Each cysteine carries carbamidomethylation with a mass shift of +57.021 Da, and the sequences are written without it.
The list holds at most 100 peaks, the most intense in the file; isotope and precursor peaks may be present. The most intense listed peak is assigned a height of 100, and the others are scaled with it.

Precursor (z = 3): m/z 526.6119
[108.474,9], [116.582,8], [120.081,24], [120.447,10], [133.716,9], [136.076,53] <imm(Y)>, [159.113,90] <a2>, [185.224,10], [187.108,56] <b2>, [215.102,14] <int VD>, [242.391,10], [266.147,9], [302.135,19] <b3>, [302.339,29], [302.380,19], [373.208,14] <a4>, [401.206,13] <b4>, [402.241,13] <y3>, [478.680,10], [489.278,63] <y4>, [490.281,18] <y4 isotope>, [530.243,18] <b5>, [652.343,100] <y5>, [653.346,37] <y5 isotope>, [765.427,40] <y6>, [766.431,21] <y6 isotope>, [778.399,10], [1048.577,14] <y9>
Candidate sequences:
- SVDVEPSVLYSNLR | very strong
Modified residues: none
Formula: C69H112N18O24
Error: +2.6 ppm
Matched intensity: 79%
Backbone bonds with an ion: 8 of 13
Protein match: LETM1 domain-containing protein YLH47, mitochondrial (YLH47, Q06493)
Protein positions: 312-325
Organism: Saccharomyces cerevisiae

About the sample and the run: The analysed material came from Saccharomyces cerevisiae. Mitochondria (1 mg) isolated by differential centrifugation, solubilised in 1% digitonin, separated by blue native gradient PAGE, cryo-sliced (300 µm); slices digested and analysed by LC-MS/MS on an Orbitrap Exploris 480. The sample: material: isolated mitochondria; extract: digitonin-solubilised protein complexes, blue native gel slice; fraction: gel slice 113. Cleaved with trypsin. MS used: Orbitrap Exploris 480.